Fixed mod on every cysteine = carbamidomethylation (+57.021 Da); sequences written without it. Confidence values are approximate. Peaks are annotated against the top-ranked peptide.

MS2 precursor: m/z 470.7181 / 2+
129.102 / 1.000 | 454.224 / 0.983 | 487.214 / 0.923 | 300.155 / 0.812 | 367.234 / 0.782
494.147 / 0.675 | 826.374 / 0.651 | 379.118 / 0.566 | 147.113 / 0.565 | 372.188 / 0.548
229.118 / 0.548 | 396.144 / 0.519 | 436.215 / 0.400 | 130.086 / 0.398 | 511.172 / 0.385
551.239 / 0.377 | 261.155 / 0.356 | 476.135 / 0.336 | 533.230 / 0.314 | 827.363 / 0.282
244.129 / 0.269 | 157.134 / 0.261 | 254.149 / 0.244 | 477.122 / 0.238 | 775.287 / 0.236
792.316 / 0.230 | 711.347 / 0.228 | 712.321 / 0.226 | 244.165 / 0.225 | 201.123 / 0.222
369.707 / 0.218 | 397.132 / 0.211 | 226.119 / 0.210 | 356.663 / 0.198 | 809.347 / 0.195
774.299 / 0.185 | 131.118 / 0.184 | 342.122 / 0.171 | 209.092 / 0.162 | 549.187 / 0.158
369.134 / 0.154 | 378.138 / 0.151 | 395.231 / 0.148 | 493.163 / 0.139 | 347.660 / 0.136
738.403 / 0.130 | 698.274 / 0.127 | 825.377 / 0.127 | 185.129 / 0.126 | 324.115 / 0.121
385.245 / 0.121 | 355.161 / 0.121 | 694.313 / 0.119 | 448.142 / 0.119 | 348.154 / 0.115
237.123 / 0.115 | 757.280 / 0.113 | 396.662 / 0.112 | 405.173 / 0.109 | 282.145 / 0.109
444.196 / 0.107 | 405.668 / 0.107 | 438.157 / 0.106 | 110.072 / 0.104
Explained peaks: no assignments
Top candidate: no peptide assigned
Observed mass: 939.422 Da

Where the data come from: Organism: Homo sapiens. Metaproteomes of ancient human teeth from historic sites were characterised by shotgun proteomics to identify human and microbial proteins and their origins. Several teeth were each analysed as multiple sub-samples, using an iterative database search strategy. Sample details: material: ancient tooth. The proteins had been digested by trypsin. Tandem mass spectra were obtained on Orbitrap Exploris 480.